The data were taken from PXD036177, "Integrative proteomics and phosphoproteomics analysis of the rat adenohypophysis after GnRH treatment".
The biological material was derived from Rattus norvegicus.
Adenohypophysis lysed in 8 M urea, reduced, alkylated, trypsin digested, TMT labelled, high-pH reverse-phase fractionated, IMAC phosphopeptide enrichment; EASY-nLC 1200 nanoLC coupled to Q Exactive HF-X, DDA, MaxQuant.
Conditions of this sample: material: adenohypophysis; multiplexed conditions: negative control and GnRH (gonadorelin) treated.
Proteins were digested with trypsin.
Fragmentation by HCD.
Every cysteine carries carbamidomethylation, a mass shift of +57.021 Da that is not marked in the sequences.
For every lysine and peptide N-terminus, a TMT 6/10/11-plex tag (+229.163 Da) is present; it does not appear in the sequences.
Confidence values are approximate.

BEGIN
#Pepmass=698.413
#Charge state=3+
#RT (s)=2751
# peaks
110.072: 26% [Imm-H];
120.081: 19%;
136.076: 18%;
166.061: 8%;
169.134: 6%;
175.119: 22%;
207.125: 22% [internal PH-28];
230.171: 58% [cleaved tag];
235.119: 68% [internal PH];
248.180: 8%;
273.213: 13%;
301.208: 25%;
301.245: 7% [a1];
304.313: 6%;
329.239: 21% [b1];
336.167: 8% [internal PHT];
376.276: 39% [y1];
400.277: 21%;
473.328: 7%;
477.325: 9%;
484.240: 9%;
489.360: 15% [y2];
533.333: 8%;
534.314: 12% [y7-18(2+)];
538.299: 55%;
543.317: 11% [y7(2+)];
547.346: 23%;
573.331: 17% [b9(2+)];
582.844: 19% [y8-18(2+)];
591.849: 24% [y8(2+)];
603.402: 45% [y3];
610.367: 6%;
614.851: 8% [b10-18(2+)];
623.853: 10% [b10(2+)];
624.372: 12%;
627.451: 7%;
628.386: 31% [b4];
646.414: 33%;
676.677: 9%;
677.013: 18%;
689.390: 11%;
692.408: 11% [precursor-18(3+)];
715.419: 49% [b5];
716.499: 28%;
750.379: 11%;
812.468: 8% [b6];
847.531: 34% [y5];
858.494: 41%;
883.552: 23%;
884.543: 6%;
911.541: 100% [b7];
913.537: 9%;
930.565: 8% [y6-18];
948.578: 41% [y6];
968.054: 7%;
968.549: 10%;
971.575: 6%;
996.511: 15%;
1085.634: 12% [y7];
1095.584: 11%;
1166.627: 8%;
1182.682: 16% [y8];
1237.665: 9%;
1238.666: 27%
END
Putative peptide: VLGESPVPHTMLNLK (prob. 0.99)
Modified residues: only the fixed ones
Formula: C89[13C]8H163N21[15N]2O25S
Bonds covered: 11 of 14
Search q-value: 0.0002
Neutral mass: 2092.217 Da
Probably mixed in: AVFVPDIYSR/2 at m/z 698.40, with y1 175.119, b2 400.277, y4 538.299, b3 547.346, b4 646.414, y6 750.379, b6 858.494, b7 971.575, y8 996.511, y9 1095.584